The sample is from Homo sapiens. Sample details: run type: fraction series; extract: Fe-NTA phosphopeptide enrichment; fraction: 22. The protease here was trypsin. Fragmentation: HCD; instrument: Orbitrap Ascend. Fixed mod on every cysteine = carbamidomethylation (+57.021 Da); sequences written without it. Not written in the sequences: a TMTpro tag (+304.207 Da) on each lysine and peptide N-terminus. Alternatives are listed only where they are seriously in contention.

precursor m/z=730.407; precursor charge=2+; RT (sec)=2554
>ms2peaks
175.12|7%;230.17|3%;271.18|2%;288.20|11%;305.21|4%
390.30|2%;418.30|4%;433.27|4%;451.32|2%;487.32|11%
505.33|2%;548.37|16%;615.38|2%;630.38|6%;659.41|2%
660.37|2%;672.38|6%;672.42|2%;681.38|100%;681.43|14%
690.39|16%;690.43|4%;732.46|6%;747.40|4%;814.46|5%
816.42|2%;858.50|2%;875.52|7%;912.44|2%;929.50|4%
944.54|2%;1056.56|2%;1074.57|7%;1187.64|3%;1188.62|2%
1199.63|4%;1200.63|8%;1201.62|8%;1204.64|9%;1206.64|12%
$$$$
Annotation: y1+ +K = 451.32; y2+ +P = 548.37; y5+ +PTE = 875.52; b1+ +L = 418.30; b5+ = 912.44; y3-H2O+ = 659.41; y6-H3PO4+ = 944.54; b2-H3PO4+ = 487.32; b5-H3PO4+ = 814.46; a1+ = 390.30; whole tag = 305.21
Suggested sequence: LS[+79.9663]PTEPK
Certainty: low, 60%
Alternative assignments: LS[+79.9663]TPEPK [very low, 35%]